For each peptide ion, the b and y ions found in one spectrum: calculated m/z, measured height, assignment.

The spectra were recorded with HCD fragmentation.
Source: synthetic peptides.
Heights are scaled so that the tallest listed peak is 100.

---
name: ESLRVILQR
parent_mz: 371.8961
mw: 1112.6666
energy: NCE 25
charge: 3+
productMz: [175.119, 208.634, 303.178, 392.761, 416.262, 449.303, 492.819, 529.346, 585.336, 628.414]
height: [11, 3, 22, 13, 100, 12, 15, 12, 2, 3]
annotation: ["y1", "y3^2", "y2", "y6^2", "y3", "y7^2", "y8^2", "y4", "b5", "y5"]

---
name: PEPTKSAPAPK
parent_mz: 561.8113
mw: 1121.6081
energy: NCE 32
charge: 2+
productMz: [147.113, 227.103, 244.166, 315.203, 349.713, 400.237, 412.255, 448.764, 483.293, 513.285, 570.325, 698.420, 711.367, 799.467, 879.457, 896.520, 1025.563]
height: [2, 44, 23, 2, 2, 4, 11, 100, 3, 5, 11, 9, 2, 7, 7, 67, 3]
annotation: ["y1", "b2", "y2", "y3", "y7^2", "y8^2", "y4", "y9^2", "y5", "y10^2", "y6", "y7", "b7", "y8", "b9", "y9", "y10"]

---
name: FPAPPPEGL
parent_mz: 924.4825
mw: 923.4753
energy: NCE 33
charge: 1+
productMz: [245.128, 316.166, 413.218, 415.219, 510.271, 512.271, 609.324, 680.361, 736.366]
height: [6, 4, 8, 18, 2, 84, 100, 3, 1]
annotation: ["b2", "b3", "b4", "y4", "b5", "y5", "y6", "y7", "b7"]

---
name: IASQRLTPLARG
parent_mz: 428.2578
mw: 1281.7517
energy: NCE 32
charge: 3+
productMz: [185.128, 257.161, 303.178, 416.262, 442.277, 506.307, 513.314, 549.823, 556.320, 585.341, 614.362, 727.446, 867.505]
height: [10, 5, 3, 4, 2, 4, 22, 77, 3, 100, 4, 4, 2]
annotation: ["b2", "y5^2", "y3", "y4", "y8^2", "y9^2", "y5", "y10^2", "b5", "y11^2", "y6", "y7", "b8"]

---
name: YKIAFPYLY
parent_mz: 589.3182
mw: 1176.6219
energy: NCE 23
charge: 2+
productMz: [182.081, 292.166, 295.165, 360.708, 405.250, 442.239, 458.229, 476.287, 498.781, 555.281, 623.355, 702.350, 720.408, 773.387, 883.471, 886.471, 996.555, 1014.566]
height: [72, 14, 52, 11, 5, 19, 3, 26, 37, 98, 76, 38, 7, 2, 100, 10, 86, 3]
annotation: ["y1", "b2", "y2", "b6^2", "b3", "b7^2", "y3", "b4", "b8^2", "y4", "b5", "y5", "b6", "y6", "b7", "y7", "b8", "y8"]

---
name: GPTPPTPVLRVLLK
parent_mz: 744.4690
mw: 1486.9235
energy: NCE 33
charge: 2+
productMz: [147.113, 155.081, 256.129, 260.197, 353.182, 469.331, 519.855, 551.282, 568.382, 614.874, 616.908, 628.450, 667.432, 671.416, 937.656, 1038.703, 1135.756, 1232.809, 1333.857]
height: [5, 7, 6, 4, 1, 4, 2, 2, 9, 1, 100, 1, 2, 2, 17, 4, 18, 13, 3]
annotation: ["y1", "b2", "b3", "y2", "b4", "y8^2", "y9^2", "b6", "y10^2", "b12^2", "y11^2", "y5", "y12^2", "b13^2", "y8", "y9", "y10", "y11", "y12"]